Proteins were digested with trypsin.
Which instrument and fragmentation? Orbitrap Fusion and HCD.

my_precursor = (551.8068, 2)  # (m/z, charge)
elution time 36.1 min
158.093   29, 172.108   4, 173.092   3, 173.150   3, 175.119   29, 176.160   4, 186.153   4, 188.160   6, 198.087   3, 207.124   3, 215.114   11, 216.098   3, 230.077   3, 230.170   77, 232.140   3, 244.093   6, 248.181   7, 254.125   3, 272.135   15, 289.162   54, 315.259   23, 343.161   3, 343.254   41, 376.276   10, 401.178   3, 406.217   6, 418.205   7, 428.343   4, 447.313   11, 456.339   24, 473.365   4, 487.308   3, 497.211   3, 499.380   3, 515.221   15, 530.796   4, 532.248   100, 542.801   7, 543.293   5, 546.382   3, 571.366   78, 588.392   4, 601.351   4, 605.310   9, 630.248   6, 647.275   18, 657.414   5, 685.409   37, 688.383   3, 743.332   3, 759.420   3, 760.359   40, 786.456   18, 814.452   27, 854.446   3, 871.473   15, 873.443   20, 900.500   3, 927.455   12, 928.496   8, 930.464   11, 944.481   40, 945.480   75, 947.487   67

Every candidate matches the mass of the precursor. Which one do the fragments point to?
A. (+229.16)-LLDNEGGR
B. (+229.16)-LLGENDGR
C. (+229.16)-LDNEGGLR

A
Matched b and y ions stand at 14 for A, 8 for B and 4 for C.

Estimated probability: 99%
Annotation: y1-17 (158.093), y1 (175.119), y2-17 (215.114), int(NE-28) (216.098), int(DN) (230.077), cleaved tag (230.170), y2 (232.140), int(NE) (244.093), y3-17 (272.135), y3 (289.162), a1 (315.259), int(LDN) (343.161), b1 (343.254), y4-17 (401.178), y4 (418.205), a2 (428.343), b2 (456.339), y5-17 (515.221), y5 (532.248), prec-18^2 (542.801), prec-17^2 (543.293), b3 (571.366), y6-17 (630.248), y6 (647.275), a4 (657.414), b4 (685.409), y7-17 (743.332), y7 (760.359), a5 (786.456), b5 (814.452), b6-17 (854.446), b6 (871.473), a7 (900.500), b7 (928.496)